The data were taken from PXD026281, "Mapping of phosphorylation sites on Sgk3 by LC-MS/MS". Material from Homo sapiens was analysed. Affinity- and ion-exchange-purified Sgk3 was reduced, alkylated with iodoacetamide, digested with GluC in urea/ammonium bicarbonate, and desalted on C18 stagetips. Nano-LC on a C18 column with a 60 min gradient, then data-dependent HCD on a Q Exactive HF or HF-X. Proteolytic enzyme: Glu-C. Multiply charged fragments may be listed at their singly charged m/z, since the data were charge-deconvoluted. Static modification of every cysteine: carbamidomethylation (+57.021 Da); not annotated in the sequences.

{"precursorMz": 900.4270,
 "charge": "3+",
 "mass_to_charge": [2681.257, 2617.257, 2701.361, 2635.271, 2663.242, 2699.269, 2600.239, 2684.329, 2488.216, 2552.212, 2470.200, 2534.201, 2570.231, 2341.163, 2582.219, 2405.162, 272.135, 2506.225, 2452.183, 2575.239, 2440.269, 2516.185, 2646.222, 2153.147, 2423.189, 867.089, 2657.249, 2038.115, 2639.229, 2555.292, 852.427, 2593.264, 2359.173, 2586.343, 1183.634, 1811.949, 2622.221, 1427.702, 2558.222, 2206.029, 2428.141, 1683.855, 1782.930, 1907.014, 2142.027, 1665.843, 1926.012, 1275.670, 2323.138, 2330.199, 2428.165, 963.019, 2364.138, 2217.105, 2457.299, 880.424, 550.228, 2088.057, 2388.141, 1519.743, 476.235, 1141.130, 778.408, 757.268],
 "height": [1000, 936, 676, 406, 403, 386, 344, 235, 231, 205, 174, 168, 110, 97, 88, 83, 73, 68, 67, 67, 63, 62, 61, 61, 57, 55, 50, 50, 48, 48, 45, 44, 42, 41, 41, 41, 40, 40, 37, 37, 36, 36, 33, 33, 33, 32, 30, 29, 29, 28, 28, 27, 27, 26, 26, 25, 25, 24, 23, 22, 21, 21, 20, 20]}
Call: no peptide assigned
Observed mass: 2698.259 Da